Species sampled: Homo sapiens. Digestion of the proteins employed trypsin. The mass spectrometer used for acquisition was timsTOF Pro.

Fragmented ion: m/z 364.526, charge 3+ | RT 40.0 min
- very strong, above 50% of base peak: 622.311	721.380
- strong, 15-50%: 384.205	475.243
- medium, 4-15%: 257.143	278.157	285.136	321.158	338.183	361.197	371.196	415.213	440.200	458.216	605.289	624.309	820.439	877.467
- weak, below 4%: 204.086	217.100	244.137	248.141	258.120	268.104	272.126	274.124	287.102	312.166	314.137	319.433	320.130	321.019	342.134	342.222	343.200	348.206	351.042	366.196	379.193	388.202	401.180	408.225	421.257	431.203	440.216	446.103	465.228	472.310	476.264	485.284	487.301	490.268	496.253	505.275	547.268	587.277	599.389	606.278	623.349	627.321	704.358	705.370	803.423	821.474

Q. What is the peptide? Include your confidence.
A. VDGVVFHYR
Confidence: 0.99

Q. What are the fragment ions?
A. 721.380: y(5) | 622.311: y(4) | 475.243: y(3) | 384.205: int VFH | 285.136: int FH | 605.289: y(4)-NH3 | 338.183: y(2) | 321.158: y(2)-NH3 | 458.216: y(3)-NH3 | 877.467: y(7) | 371.196: b(4) | 361.197: y(5) 2+ | 257.143: int FH-CO | 820.439: y(6) | 343.200: a(4) | 272.126: b(3) | 547.268: int VFHY | 704.358: y(5)-NH3 | 803.423: y(6)-NH3

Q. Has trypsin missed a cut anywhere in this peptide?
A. Zero.